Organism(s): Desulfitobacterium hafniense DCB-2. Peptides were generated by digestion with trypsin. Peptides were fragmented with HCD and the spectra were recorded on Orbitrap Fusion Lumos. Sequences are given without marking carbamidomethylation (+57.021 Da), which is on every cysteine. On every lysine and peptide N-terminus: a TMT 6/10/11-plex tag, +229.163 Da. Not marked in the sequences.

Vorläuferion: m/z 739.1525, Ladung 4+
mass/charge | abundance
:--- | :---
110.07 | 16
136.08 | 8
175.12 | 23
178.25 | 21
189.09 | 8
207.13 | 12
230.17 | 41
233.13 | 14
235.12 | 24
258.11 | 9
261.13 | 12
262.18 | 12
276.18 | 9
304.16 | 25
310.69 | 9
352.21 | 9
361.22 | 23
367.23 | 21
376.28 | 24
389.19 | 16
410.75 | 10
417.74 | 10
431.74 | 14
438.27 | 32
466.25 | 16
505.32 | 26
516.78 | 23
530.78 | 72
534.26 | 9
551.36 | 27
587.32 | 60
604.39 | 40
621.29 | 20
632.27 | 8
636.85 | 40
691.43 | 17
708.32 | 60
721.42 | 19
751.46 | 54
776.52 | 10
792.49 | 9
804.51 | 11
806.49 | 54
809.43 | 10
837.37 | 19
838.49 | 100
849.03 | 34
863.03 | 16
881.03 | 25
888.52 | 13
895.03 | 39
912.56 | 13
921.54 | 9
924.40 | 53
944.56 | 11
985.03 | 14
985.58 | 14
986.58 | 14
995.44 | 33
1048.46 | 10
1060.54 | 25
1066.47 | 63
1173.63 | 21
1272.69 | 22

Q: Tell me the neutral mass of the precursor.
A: The expression (m/z − 1.00728) × 4 evaluates to 2952.581 Da.

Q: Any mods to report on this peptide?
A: Yes, modified as follows: oxidation on M7 and deamidation on Q19.

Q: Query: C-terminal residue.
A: Arginine, symbol R.

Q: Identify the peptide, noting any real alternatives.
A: HAISTVM[Oxidation]PLRPINLVAASQ[Deamidated]SSTEER - 95%

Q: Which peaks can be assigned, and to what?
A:
- 110.07: immonium H
- 175.12: y1
- 189.09: internal-ST
- 230.17: cleaved tag
- 276.18: b3++
- 304.16: y2
- 310.69: b4-H2O++
- 361.22: b5-H2O++
- 367.23: b1
- 410.75: b6-H2O++
- 438.27: b2
- 534.26: y4
- 551.36: b3
- 621.29: y5
- 691.43: internal-PLRPIN
- 708.32: y6
- 721.42: b5-H2O
- 837.37: y7
- 838.49: b13++
- 895.03: b14++
- 921.54: b7-CH4SO
- 924.40: y8
- 944.56: b15++
- 985.03: y18++
- 995.44: y9
- 1048.46: y10-H2O
- 1066.47: y10

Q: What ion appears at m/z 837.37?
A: The peak at m/z 837.37 comes from y7, that is, the last 7 residues (QSSTEER), charge 1+.

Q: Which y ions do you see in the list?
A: y1, y2, y4, y5, y6, y7, y8, y9, y10 and y18.

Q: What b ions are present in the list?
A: b1, b2, b3, b13, b14 and b15.

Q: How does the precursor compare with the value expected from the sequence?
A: Theoretical m/z 739.1458; mass error +9.0 ppm.